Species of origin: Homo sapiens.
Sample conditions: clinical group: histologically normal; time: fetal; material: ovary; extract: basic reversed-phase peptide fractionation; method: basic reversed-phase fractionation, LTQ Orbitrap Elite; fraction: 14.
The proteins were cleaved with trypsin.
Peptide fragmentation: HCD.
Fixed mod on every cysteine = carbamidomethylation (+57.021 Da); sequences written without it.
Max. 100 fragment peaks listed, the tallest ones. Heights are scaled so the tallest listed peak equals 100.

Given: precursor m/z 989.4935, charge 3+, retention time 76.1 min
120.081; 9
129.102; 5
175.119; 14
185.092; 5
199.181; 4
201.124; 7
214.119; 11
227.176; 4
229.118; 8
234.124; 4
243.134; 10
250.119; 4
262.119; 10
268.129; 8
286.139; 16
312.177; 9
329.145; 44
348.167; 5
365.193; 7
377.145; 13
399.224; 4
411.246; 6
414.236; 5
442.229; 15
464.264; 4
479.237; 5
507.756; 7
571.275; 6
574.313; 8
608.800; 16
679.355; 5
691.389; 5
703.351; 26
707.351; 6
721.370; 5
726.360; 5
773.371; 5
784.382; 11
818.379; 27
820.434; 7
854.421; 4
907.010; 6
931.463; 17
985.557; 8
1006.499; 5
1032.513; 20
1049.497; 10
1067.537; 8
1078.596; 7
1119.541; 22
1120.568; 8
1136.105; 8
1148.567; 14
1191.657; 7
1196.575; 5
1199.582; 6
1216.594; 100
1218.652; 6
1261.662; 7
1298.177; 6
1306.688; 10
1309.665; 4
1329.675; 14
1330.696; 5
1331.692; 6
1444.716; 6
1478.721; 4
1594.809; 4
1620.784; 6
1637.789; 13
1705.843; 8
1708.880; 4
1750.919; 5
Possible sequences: {"[Carbamyl]-GLDIENVQHVINFDLPSTIDEYVHR": "99%"}
Mods: carbamylation on the N-terminus | Order not fixed by the main ion series: G1-L2, N6-V7, Q8-H9, N12-F13
Assignments: 120.081 (F immonium), 175.119 (y1), 185.092 (internal PS), 201.124 (internal LD-CO), 214.119 (b2), 229.118 (internal LD), 234.124 (internal NF-CO), 243.134 (internal IE), 262.119 (internal NF), 268.129 (internal PST-H2O), 286.139 (internal PST), 312.177 (y2), 329.145 (b3), 365.193 (internal VQH), 377.145 (internal NFD), 399.224 (internal LPST), 411.246 (y3), 414.236 (a4), 442.229 (b4), 464.264 (internal VQHV), 479.237 (internal NVQH), 507.756 (y8-H2O 2+), 571.275 (b5), 574.313 (y4), 608.800 (y10 2+), 703.351 (y5), 784.382 (b7), 818.379 (y6), 931.463 (y7), 1032.513 (y8), 1049.497 (b9), 1119.541 (y9), 1120.568 (a10), 1148.567 (b10), 1216.594 (y10), 1261.662 (b11), 1329.675 (y11), 1444.716 (y12), 1637.789 (b14)